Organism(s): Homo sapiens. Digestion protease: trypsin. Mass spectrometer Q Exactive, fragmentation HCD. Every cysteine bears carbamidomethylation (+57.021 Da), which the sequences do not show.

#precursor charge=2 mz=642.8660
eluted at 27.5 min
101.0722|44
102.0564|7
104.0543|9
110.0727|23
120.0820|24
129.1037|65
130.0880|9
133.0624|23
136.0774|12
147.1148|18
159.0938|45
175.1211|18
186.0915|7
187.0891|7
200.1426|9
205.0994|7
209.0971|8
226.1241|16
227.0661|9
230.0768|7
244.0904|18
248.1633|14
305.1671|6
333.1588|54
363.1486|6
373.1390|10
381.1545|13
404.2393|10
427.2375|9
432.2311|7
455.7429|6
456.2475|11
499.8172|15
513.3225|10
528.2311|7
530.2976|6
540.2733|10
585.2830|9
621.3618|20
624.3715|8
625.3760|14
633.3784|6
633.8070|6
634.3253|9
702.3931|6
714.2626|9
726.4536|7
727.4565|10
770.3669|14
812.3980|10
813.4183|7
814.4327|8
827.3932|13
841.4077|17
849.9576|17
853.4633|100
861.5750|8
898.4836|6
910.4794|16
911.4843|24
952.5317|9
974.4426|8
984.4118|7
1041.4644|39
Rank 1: DQHFVK[+43.0058]IQVK (confidence 40%)
Neutral mass: 1283.717 Da
Ions assigned:
Q immonium 101.0722
H immonium 110.0727
F immonium 120.0820
y1-18 129.1037
y1-17 130.0880
y1 147.1148
b2-17 227.0661
b2 244.0904
b3-18 363.1486
b3 381.1545
b7(2+) 456.2475
b4 528.2311
b7 911.4843